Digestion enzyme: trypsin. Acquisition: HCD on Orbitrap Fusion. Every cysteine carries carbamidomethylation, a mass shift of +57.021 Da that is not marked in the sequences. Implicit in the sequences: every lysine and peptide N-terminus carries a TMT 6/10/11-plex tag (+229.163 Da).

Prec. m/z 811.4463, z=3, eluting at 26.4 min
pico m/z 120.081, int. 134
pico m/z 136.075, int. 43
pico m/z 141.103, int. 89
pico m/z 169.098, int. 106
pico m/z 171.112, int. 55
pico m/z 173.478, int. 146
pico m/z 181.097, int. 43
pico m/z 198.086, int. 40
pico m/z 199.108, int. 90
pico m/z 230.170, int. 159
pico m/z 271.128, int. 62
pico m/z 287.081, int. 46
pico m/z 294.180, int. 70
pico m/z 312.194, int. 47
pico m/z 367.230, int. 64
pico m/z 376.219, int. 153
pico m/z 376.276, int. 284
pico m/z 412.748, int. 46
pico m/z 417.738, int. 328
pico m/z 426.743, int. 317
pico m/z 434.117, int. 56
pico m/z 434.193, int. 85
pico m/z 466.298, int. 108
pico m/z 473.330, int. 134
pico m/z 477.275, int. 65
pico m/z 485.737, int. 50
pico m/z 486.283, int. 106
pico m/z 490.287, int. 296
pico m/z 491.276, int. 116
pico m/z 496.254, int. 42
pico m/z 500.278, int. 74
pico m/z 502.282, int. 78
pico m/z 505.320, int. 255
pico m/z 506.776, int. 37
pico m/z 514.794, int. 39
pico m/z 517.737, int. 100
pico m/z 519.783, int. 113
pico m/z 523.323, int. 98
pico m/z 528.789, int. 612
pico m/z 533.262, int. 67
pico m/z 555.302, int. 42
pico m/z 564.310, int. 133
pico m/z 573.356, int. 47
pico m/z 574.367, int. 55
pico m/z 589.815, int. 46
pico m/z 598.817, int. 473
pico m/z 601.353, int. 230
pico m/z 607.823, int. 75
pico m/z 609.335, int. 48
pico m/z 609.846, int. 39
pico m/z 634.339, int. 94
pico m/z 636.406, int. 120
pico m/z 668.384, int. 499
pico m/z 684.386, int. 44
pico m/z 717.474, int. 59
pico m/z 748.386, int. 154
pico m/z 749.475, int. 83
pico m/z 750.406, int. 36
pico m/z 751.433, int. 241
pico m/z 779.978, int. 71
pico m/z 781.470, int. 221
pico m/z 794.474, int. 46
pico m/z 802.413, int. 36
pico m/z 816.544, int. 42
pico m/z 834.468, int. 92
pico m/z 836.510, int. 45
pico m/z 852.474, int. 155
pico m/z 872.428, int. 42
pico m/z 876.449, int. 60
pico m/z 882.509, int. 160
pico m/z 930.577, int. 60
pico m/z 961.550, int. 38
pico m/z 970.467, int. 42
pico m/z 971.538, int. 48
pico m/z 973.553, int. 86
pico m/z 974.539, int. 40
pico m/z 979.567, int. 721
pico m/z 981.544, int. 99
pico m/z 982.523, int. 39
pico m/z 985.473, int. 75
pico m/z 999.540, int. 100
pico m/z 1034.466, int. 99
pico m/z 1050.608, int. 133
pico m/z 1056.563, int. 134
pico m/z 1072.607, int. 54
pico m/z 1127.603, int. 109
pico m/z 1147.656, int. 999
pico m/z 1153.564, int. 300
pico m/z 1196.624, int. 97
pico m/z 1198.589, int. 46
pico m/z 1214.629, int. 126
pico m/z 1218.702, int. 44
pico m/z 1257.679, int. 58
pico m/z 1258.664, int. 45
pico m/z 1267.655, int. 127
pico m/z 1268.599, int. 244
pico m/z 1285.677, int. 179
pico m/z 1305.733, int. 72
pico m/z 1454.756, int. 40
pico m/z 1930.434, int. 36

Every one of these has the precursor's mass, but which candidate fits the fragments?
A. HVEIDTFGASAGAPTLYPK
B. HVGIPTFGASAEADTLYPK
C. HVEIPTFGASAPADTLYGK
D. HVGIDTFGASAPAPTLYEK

Chosen: D (HVGIDTFGASAPAPTLYEK). Matched ions (b and y): 5 for A, 7 for B, 3 for C and 29 for D.

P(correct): 99%
Assigned peaks: 376.276 -> y_1 | 505.320 -> y_2 | 668.384 -> y_3 | 781.470 -> y_4 | 882.509 -> y_5 | 979.567 -> y_6 | 490.287 -> y_6++ | 1050.608 -> y_7 | 1147.656 -> y_8 | 1218.702 -> y_9 | 609.846 -> y_9++ | 1305.733 -> y_10 | 367.230 -> b_1 | 466.298 -> b_2 | 523.323 -> b_3 | 636.406 -> b_4 | 751.433 -> b_5 | 376.219 -> b_5++ | 852.474 -> b_6 | 426.743 -> b_6++ | 999.540 -> b_7 | 500.278 -> b_7++ | 1056.563 -> b_8 | 528.789 -> b_8++ | 1127.603 -> b_9 | 564.310 -> b_9++ | 1214.629 -> b_10 | 607.823 -> b_10++ | 1285.677 -> b_11 | 961.550 -> y_6-H2O | 834.468 -> b_6-H2O | 417.738 -> b_6-H2O++ | 981.544 -> b_7-H2O | 491.276 -> b_7-H2O++ | 519.783 -> b_8-H2O++ | 555.302 -> b_9-H2O++ | 1196.624 -> b_10-H2O | 598.817 -> b_10-H2O++ | 1267.655 -> b_11-H2O | 634.339 -> b_11-H2O++ | 1257.679 -> a_11 | 141.103 -> int(AP-CO) | 169.098 -> int(AP) | 171.112 -> int(GI) | 181.097 -> int(PT-H2O) | 199.108 -> int(PT) | 294.180 -> int(PTL-H2O) | 312.194 -> int(PTL) | 120.081 -> imm. F | 136.075 -> imm. Y | 230.170 -> tag ion